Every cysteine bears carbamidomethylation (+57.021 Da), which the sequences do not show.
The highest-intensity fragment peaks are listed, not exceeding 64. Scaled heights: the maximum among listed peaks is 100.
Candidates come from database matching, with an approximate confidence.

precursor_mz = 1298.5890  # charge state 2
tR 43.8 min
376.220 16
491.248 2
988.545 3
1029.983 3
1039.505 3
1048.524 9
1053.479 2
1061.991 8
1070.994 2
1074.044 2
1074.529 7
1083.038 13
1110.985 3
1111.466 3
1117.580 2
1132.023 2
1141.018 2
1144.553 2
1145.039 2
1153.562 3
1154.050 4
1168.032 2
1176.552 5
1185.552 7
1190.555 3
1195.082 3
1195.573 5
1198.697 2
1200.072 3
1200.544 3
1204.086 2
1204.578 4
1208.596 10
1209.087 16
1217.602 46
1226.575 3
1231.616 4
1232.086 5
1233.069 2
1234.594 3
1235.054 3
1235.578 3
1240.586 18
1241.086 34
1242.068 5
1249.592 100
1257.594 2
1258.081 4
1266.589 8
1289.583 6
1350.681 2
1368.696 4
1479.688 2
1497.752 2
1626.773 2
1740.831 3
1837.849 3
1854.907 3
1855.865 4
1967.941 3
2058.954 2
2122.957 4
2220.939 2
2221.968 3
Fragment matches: 376.220 = y_4; 491.248 = y_5; 988.545 = y_9; 1117.580 = y_10; 1231.616 = y_11; 1368.696 = y_12; 1497.752 = y_13; 1626.773 = y_14; 1740.831 = y_15; 1967.941 = y_17; 1048.524 = y_18^2; 1132.023 = y_19^2; 1233.069 = y_20^2; 1053.479 = b_16^2; 2220.939 = b_17; 1110.985 = b_17^2; 1350.681 = y_12-18; 1837.849 = y_16-17; 1039.505 = y_18-18^2; 1083.038 = y_19-98^2; 2122.957 = b_17-98; 1061.991 = b_17-98^2; 1141.018 = b_19-98^2; 1176.552 = b_20-98^2; 1249.592 = precursor-98^2; 1289.583 = precursor-18^2
Match: MW[Oxidation]S[Phospho]KLNNEEHNELREVDGTAK (about even) or M[Oxidation]WS[Phospho]KLNNEEHNELREVDGTAK (about even)
The fragments leave the site open.
Protein match: Receptor-interacting serine/threonine-protein kinase 1 (RIPK1, Q13546) | Location: 164-184 | Organism: Homo sapiens | Observed mass: 2595.163 Da

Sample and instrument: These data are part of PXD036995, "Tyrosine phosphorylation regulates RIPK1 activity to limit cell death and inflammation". Derived from Homo sapiens. The sample: strain: HEK293T; material: cells; genotype: overexpression of Flag-tagged human RIPK1; treatment: anti-Flag pull-down of Flag-RIPK1; extract: anti-Flag immunoprecipitate, in-gel tryptic digest. Proteins were proteolysed with trypsin. Precursors were fragmented using HCD; instrument: Orbitrap Fusion.